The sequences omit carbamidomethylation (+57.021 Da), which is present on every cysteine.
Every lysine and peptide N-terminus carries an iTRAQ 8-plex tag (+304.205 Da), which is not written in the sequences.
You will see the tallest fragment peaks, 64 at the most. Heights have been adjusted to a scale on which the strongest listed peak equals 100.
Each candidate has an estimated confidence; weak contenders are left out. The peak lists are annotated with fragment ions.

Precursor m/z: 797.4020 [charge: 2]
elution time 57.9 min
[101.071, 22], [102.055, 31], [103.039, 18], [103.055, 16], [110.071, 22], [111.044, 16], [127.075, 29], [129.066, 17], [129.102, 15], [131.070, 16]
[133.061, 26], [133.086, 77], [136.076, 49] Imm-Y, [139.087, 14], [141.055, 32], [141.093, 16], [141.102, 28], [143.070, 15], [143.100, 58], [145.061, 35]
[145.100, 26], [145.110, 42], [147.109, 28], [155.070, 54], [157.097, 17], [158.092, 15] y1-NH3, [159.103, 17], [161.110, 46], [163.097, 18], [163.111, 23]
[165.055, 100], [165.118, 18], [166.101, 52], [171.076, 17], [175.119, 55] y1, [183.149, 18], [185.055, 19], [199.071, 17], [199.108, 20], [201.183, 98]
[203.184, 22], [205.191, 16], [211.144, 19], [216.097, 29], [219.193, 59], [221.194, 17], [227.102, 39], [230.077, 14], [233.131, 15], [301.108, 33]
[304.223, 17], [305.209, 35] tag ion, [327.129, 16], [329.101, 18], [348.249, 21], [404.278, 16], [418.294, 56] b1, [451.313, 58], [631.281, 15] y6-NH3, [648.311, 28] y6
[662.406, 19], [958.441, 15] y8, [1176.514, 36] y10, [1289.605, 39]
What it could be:
* LSMFYPMSTGR [fairly confident, 90%]
Chemical formula: C64[13C]7H112N17[15N]O19S2
Calculated monoisotopic mass: 1592.7998 Da
Mass error: -6.5 ppm
Backbone bonds with an ion: 4 of 10
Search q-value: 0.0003
Measured neutral mass: 1592.789 Da
Order taken from the database: S2-M3, F4-Y5, P6-G10

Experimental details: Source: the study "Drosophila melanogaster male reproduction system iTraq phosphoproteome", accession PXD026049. Organism of origin: Drosophila melanogaster. Conditions of this sample: material: male reproductive system (testis, accessory gland, ejaculatory duct, ejaculatory bulb); extract: TiO2 phosphopeptide enrichment; mixed conditions: Wolbachia wMel-infected and uninfected males, 3 replicates each. Proteins were subjected to digestion with trypsin. Data were collected with HCD fragmentation on Q Exactive HF.